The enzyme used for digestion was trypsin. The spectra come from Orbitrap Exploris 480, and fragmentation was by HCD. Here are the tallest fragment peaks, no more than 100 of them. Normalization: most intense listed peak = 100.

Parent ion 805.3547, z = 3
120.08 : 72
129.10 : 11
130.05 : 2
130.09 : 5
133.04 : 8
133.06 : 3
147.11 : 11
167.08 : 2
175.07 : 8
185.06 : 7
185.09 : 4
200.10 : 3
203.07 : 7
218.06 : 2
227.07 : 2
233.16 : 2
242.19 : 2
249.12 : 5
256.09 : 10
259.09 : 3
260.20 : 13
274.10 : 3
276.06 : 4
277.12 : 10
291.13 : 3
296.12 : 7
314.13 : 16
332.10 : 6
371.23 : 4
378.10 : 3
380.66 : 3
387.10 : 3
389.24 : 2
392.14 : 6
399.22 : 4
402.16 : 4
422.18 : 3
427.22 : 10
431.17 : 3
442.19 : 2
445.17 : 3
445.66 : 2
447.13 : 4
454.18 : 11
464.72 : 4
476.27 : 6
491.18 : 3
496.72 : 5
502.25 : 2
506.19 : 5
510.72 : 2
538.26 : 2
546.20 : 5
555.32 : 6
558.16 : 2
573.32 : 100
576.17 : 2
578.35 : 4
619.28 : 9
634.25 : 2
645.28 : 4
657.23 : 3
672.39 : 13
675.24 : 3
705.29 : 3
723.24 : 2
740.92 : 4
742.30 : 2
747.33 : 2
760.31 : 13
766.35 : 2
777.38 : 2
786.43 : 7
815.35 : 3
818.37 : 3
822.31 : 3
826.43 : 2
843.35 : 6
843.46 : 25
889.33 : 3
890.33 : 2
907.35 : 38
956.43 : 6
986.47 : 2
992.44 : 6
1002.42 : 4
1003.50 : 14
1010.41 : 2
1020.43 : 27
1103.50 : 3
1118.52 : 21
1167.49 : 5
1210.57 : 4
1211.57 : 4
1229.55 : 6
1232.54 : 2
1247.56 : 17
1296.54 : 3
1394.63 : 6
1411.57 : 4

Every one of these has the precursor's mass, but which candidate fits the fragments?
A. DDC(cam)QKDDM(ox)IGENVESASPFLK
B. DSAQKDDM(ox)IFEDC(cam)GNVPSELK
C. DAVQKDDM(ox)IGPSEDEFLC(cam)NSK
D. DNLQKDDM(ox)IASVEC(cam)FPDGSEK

Answer: B
How many b and y ions does each candidate match? 2 for A, 26 for B, 1 for C and 3 for D.

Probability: 99%
Ion assignments: 147.11 = y1; 260.20 = y2; 389.24 = y3; 476.27 = y4; 573.32 = y5; 672.39 = y6; 786.43 = y7; 843.46 = y8; 1003.50 = y9; 502.25 = y9²⁺; 1118.52 = y10; 1247.56 = y11; 1394.63 = y12; 203.07 = b2; 274.10 = b3; 402.16 = b4; 645.28 = b6; 760.31 = b7; 380.66 = b7²⁺; 907.35 = b8; 454.18 = b8²⁺; 1020.43 = b9; 510.72 = b9²⁺; 1167.49 = b10; 1296.54 = b11; 1411.57 = b12; 129.10 = y1-H2O; 130.09 = y1-NH3; 242.19 = y2-H2O; 371.23 = y3-H2O; 555.32 = y5-H2O; 826.43 = y8-NH3; 986.47 = y9-NH3; 1229.55 = y11-H2O; 185.06 = b2-H2O; 256.09 = b3-H2O; 742.30 = b7-H2O; 843.35 = b8-CH4SO; 889.33 = b8-H2O; 890.33 = b8-NH3; 445.17 = b8-H2O²⁺; 445.66 = b8-NH3²⁺; 956.43 = b9-CH4SO; 1002.42 = b9-H2O; 1103.50 = b10-CH4SO; 1232.54 = b11-CH4SO; 175.07 = a2; 992.44 = a9; 167.08 = PS-H2O internal; 185.09 = PS internal; 200.10 = AQ internal; 218.06 = C(cam)G internal; 249.12 = FE-CO internal; 276.06 = DC(cam) internal; 277.12 = FE internal; 296.12 = PSE-H2O internal; 314.13 = PSE internal; 332.10 = C(cam)GN internal; 378.10 = DDM(ox) internal; 392.14 = FED internal; 427.22 = PSEL internal; 431.17 = C(cam)GNV internal; 447.13 = DC(cam)GN internal; 491.18 = DDM(ox)I internal; 506.19 = KDDM(ox) internal; 120.08 = imm(F); 133.04 = imm(C(cam))